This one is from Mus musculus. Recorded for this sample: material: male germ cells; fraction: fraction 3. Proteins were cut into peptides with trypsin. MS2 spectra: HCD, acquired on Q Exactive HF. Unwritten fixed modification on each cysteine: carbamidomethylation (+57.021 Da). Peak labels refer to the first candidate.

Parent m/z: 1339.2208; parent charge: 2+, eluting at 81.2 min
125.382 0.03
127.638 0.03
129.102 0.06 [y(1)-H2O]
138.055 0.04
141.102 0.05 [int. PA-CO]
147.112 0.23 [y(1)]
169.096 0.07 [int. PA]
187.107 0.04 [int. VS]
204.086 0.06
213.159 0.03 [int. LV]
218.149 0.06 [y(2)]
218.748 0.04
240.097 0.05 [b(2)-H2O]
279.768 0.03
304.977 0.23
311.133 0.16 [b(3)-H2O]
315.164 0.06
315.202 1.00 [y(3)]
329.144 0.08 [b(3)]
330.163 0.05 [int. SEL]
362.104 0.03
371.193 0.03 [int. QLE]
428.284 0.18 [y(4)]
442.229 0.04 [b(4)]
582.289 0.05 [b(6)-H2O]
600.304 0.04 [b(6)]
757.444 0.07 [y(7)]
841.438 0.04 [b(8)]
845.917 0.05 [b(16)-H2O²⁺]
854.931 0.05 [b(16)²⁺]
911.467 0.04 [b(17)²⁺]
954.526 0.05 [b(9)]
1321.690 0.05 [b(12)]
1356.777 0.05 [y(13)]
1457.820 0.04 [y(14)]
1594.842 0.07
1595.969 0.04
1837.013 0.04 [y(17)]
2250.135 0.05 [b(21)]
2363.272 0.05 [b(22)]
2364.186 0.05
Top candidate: EQALSALQLEHTSTQALVSELLPAK
Estimated confidence: 99%
Modified residues: none
Molecular formula: C117H197N31O40
Error: -2.4 ppm
Explained intensity: 79%
Bond coverage: 14 of 24
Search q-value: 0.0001
Observed mass: 2676.427 Da
Order taken from the database: E1-A3, S5-A6, L7-Q8, E10-H11, S13-A16, S19-L21